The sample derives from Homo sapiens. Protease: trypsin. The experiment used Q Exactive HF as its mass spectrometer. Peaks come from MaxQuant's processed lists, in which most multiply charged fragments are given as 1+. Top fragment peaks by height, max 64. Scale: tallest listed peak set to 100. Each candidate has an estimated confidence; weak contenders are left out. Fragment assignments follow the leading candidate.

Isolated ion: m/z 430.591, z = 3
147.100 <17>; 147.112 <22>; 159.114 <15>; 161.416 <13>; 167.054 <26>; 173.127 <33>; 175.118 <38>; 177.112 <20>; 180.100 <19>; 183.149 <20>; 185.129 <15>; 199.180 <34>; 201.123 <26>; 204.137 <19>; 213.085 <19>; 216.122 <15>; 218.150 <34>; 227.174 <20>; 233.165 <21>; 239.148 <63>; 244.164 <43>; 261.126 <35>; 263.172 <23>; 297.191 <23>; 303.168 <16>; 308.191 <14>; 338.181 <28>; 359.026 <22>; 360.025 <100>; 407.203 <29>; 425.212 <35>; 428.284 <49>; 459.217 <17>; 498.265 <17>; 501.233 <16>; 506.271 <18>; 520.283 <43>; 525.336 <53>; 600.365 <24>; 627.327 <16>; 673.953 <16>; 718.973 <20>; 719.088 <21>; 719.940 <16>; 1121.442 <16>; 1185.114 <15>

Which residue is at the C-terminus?
It is lysine (K).

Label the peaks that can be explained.
147.112 → y1 +K
218.150 → y2 +A
428.284 → y4 +PI
525.336 → y5 +P
263.172 → y5++
201.123 → b2 +SL
338.181 → b3 +H
425.212 → b4 +S
407.203 → b4-H2O
520.283 → b5-H2O
173.127 → a2

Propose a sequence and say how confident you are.
SLHSIINPPIAK - high, 99%

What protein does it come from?
Ribosome-releasing factor 2, mitochondrial (GFM2, Q969S9), residues 58 to 69.

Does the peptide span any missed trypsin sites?
Count: 0.

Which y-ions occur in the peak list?
y1, y2, y4 and y5.

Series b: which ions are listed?
b2, b3 and b4.